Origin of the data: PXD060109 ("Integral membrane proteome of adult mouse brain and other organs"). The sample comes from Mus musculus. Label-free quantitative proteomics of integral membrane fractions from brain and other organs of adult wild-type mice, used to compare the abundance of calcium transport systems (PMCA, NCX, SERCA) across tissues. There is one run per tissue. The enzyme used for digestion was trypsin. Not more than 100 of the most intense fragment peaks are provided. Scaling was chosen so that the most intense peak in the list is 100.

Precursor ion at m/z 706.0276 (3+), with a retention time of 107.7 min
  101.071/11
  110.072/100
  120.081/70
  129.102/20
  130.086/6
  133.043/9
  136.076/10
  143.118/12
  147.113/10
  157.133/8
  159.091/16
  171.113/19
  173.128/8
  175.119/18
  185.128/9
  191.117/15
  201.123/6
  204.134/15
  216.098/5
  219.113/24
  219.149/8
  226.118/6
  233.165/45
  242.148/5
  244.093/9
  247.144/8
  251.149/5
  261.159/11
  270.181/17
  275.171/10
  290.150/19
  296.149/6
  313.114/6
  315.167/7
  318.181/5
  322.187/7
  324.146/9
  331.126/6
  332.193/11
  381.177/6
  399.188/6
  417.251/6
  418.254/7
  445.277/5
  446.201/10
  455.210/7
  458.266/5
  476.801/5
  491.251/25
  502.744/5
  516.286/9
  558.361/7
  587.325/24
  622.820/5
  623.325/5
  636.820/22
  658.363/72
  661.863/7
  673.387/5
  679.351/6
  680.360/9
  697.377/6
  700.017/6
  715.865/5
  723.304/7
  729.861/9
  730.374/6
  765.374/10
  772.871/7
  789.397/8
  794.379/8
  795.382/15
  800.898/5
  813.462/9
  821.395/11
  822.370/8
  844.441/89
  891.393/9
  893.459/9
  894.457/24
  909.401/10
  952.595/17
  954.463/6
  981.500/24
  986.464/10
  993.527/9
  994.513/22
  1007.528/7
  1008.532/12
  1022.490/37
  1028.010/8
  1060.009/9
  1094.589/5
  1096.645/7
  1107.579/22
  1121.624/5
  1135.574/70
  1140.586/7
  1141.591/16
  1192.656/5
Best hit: [Gln->pyro-Glu]-QPDRENVSLLHWAAINNR (very strong)
Formula: C92H142N30O28; Monoisotopic mass: 2115.0610 Da; Precursor error: -0.0 ppm; Share of listed intensity explained: 52%; Cleavages seen: 10 of 17; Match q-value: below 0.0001; Protein's organism: Mus musculus; Measured neutral mass: 2115.061 Da; Stretches of unproven order: Q1-N6, I15-N17
Ions assigned: {"immonium Q": 101.071, "immonium H": 110.072, "int AI-28": 157.133, "immonium W": 159.091, "int SL-28": 173.128, "y1": 175.119, "int AI": 185.128, "int SL": 201.123, "int EN-28": 216.098, "int EN": 244.093, "int LH": 251.149, "int HW-28": 296.149, "int HW": 324.146, "b8-18^2": 446.201, "b8^2": 455.210, "y8^2": 491.251, "b9-18^2": 502.744, "y4": 516.286, "y5": 587.325, "b11^2": 636.820, "y6": 658.363, "parent-18^3": 700.017, "b6": 723.304, "b12^2": 729.861, "b13^2": 765.374, "a7": 794.379, "b14^2": 800.898, "b7": 822.370, "y7": 844.441, "b8-18": 891.393, "b8": 909.401, "y8": 981.500, "y17-17^2": 994.513, "b9": 1022.490, "y9": 1094.589, "a10": 1107.579, "b10": 1135.574}
Probable co-eluting peptide: FIQDSIFGLC[Carbamidomethyl]PHM[Oxidation]TEDNKDLIQGK (4+), giving y1 147.113, y2 204.134, b2 261.159, y3 332.193, y4 445.277, y5 558.361, y6 673.387